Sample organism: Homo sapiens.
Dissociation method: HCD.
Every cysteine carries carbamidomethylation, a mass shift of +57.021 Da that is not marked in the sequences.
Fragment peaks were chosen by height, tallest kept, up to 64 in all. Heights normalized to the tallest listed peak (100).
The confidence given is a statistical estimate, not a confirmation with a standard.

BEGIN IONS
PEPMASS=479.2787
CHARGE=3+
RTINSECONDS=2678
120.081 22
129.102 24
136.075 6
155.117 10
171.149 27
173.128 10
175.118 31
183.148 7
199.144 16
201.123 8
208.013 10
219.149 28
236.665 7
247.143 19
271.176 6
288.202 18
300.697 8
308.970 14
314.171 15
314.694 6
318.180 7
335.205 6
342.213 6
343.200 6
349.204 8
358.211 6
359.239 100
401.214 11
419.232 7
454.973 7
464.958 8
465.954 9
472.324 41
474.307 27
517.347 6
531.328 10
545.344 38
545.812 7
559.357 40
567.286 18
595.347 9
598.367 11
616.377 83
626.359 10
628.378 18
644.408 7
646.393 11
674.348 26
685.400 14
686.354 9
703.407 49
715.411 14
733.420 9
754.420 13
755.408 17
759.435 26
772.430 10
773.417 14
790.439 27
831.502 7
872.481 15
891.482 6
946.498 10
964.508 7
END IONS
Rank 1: KVFVATSSGSIAIR, probability 0.99
Error: -3.6 ppm
Intensity explained: 66%
Bond coverage: 10 of 13
Species: Homo sapiens
Observed mass: 1434.814 Da
Matched peaks:
175.118,y1
288.202,y2
359.239,y3
472.324,y4
236.665,y4^2
559.357,y5
616.377,y6
703.407,y7
790.439,y8
891.482,y9
474.307,b4
545.344,b5
646.393,b6
733.420,b7
964.508,b10
271.176,y2-NH3
342.213,y3-NH3
598.367,y6-H2O
685.400,y7-H2O
343.200,y7-H2O^2
772.430,y8-H2O
773.417,y8-NH3
358.211,b3-NH3
628.378,b6-H2O
314.694,b6-H2O^2
715.411,b7-H2O
946.498,b10-H2O
517.347,a5
173.128,int SI-CO
201.123,int SI
219.149,int VF-CO
247.143,int VF
318.180,int FVA
120.081,F immonium